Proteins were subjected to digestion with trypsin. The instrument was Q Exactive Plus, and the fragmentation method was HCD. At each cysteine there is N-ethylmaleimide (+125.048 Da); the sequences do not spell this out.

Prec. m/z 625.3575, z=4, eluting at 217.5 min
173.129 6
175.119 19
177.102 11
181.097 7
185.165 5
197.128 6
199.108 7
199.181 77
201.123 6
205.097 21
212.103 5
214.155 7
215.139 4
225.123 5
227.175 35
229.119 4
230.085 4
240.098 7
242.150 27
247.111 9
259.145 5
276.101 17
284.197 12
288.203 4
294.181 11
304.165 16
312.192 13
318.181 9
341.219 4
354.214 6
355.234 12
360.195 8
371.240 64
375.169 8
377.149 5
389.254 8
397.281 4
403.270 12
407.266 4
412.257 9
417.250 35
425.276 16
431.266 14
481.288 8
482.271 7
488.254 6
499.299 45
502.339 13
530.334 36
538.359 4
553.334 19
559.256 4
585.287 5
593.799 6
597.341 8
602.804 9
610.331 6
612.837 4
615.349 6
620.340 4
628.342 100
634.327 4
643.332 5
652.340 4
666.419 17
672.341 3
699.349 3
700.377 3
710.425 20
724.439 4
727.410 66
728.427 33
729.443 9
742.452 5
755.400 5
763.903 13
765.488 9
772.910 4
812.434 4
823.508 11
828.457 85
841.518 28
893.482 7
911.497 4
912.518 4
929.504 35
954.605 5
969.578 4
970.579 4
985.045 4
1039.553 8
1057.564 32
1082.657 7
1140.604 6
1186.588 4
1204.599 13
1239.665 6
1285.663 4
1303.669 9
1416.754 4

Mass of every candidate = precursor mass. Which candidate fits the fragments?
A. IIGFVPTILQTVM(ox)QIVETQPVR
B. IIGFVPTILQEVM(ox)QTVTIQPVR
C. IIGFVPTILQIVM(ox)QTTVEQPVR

Answer C: IIGFVPTILQIVM(ox)QTTVEQPVR. Number of matched b and y ions: 15 for A, 14 for B and 23 for C.

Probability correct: 0.99
Labelled peaks: 173.129 TV-CO internal, 175.119 y1, 177.102 GF-CO internal, 181.097 PT-H2O internal, 197.128 VP internal, 199.108 PT internal, 199.181 a2, 201.123 TV internal, 205.097 GF internal, 214.155 LQ-CO internal, 215.139 TI internal, 227.175 b2, 229.119 VE internal, 242.150 LQ internal, 247.111 VM(ox) internal, 276.101 M(ox)Q internal, 284.197 b3, 294.181 PTI-H2O internal, 304.165 GFV internal, 312.192 PTI internal, 318.181 IGF internal, 341.219 QIV internal, 354.214 y3-NH3, 355.234 ILQ internal, 360.195 IVM(ox) internal, 371.240 y3, 375.169 VM(ox)Q internal, 377.149 M(ox)QT internal, 403.270 a4, 417.250 IGFV internal, 425.276 PTIL internal, 431.266 b4, 481.288 y4-H2O, 482.271 y4-NH3, 488.254 QIVM(ox) internal, 499.299 y4, 502.339 a5, 530.334 b5, 553.334 PTILQ internal, 593.799 y10-H2O^2, 602.804 y10^2, 610.331 y5-H2O, 620.340 y11-CH4SO^2, 628.342 y5, 643.332 y11-H2O^2, 652.340 y11^2, 666.419 PTILQI internal, 710.425 b7-H2O, 727.410 y6, 728.427 b7, 763.903 y13-H2O^2, 772.910 y13^2, 823.508 b8-H2O, 828.457 y7, 841.518 b8, 911.497 y8-H2O, 929.504 y8, 954.605 b9, 985.045 y17^2, 1039.553 y9-H2O, 1057.564 y9, 1082.657 b10, 1140.604 y10-CH4SO, 1186.588 y10-H2O, 1204.599 y10, 1239.665 y11-CH4SO, 1285.663 y11-H2O, 1303.669 y11, 1416.754 y12